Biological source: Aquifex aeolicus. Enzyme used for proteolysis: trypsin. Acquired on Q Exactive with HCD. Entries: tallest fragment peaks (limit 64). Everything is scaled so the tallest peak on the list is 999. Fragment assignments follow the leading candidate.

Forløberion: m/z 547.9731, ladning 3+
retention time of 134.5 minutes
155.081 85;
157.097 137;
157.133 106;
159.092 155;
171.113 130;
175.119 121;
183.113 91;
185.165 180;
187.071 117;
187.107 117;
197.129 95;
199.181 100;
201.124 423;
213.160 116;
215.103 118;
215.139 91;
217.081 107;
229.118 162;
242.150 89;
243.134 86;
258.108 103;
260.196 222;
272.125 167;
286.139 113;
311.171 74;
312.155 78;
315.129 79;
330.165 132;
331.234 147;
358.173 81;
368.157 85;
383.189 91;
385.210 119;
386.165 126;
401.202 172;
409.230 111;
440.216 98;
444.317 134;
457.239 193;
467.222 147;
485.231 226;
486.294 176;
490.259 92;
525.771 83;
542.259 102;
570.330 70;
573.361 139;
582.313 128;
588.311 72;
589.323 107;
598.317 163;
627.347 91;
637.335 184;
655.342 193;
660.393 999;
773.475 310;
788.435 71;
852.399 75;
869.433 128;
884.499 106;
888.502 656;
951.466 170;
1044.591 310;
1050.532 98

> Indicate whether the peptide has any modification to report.
No, none to report.

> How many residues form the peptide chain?
Length: 17 residues.

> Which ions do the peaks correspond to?
mz,ion
260.20,y2
331.23,y3
444.32,y4
573.36,y5
660.39,y6
773.48,y7
888.50,y8
1044.59,y10
386.17,b5
485.23,b6
598.32,b7
655.34,b8
869.43,b10
570.33,y11-H2O++
368.16,b5-H2O
467.22,b6-H2O
637.34,b8-H2O
358.17,a5
457.24,a6
627.35,a8
157.10,internal GV
171.11,internal IG
183.11,internal IS-H2O
185.17,internal VI-CO
187.07,internal GE
187.11,internal VD-CO
201.12,internal IS
213.16,internal VI
215.10,internal VD
215.14,internal EL-CO
217.08,internal SE
229.12,internal EV
243.13,internal EL
258.11,internal AGE
272.13,internal GVD
286.14,internal GEV
312.16,internal ISE-H2O
315.13,internal GAGE
330.17,internal ISE
385.21,internal IGVD
401.20,internal SELA

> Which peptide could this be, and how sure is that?
AGAGEVIGVDISELALK, 99%